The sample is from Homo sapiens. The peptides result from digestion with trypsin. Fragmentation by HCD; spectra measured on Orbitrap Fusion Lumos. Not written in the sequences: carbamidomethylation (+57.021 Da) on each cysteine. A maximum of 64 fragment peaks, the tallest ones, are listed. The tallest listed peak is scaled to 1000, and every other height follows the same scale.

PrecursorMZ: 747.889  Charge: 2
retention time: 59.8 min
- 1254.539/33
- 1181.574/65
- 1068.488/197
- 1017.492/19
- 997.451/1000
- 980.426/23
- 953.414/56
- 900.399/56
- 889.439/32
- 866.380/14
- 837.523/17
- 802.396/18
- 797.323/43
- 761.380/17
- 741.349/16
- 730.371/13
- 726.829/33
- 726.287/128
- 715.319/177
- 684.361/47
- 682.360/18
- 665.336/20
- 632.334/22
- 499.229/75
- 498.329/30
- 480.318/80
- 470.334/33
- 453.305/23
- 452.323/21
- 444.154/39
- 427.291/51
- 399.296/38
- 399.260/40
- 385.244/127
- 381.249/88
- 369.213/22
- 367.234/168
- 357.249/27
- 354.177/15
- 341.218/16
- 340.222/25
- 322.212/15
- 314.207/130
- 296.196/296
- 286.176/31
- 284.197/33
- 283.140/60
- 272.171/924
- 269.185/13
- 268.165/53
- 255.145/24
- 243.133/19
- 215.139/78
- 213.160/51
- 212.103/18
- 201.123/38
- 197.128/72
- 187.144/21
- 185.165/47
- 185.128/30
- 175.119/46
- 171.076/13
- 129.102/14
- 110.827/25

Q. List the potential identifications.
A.
#1 LTVLAPGQPACDPR (prob. 99%)

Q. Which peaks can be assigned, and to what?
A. y1 (175.119), int. LA (185.128), int. VL-28 (185.165), a2 (187.144), b2-18 (197.128), int. TV (201.123), int. VL (213.160), b2 (215.139), y2-17 (255.145), y2 (272.171), int. PGQ (283.140), int. VLA (284.197), b3-18 (296.196), b3 (314.207), int. APGQ (354.177), int. VLAP (381.249), int. TVLA (385.244), a4 (399.296), b4 (427.291), int. PACD (444.154), a5 (470.334), b5-18 (480.318), b5 (498.329), y9(2+) (499.229), y6 (715.319), y8 (900.399), y9-17 (980.426), y9 (997.451), y10 (1068.488), y11 (1181.574)

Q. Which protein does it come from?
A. Cartilage intermediate layer protein 2 (CILP2, Q8IUL8), residues 375 to 388.